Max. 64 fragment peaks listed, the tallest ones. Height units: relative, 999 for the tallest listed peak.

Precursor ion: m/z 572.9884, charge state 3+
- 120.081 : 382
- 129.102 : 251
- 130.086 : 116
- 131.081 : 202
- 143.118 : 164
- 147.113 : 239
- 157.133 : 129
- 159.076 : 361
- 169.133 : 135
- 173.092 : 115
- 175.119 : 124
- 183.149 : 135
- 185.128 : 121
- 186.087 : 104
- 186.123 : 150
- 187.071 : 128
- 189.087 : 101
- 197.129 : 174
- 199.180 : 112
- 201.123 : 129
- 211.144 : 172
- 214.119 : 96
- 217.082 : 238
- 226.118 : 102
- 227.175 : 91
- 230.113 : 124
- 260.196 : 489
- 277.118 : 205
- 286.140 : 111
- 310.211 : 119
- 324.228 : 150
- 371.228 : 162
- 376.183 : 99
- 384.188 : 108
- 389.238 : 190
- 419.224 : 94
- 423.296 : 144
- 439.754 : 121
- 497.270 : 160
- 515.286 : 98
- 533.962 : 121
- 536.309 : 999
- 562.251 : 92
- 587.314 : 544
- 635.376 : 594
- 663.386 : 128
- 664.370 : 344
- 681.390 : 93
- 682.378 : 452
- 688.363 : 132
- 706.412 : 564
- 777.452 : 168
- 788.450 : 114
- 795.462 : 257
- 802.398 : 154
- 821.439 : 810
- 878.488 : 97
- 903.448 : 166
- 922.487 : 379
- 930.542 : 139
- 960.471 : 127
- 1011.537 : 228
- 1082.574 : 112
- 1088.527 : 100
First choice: VPLLN(deam)GSLTDAVFELK
ID confidence: 0.80
Identified fragments: 147.113 -> y1+ +K | 260.196 -> y2+ +L | 389.238 -> y3+ +E | 536.309 -> y4+ +F | 635.376 -> y5+ +V | 706.412 -> y6+ +A | 821.439 -> y7+ +D | 922.487 -> y8+ +T | 197.129 -> b2+ +VP | 310.211 -> b3+ +L | 423.296 -> b4+ +L | 682.378 -> b7+ +N(deam)GS | 795.462 -> b8+ +L | 1011.537 -> b10+ +TD | 1082.574 -> b11+ +A | 129.102 -> y1-H2O+ | 130.086 -> y1-NH3+ | 371.228 -> y3-H2O+ | 664.370 -> b7-H2O+ | 777.452 -> b8-H2O+ | 878.488 -> b9-H2O+ | 169.133 -> a2+ | 159.076 -> int(DA-CO) | 183.149 -> int(PL-CO) | 187.071 -> int(DA) | 189.087 -> int(TD-CO) | 199.180 -> int(LL-CO) | 201.123 -> int(SL) | 211.144 -> int(PL) | 217.082 -> int(TD) | 227.175 -> int(LL) | 277.118 -> int(FE) | 286.140 -> int(LN(deam)G) | 324.228 -> int(PLL) | 120.081 -> immonium F

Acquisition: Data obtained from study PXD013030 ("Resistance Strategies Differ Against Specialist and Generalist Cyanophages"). Recorded for this sample: organism: Synechococcus; treatment: uninfected. Protease used: trypsin. Mass spectrometer: Q Exactive. Fragmentation method: HCD.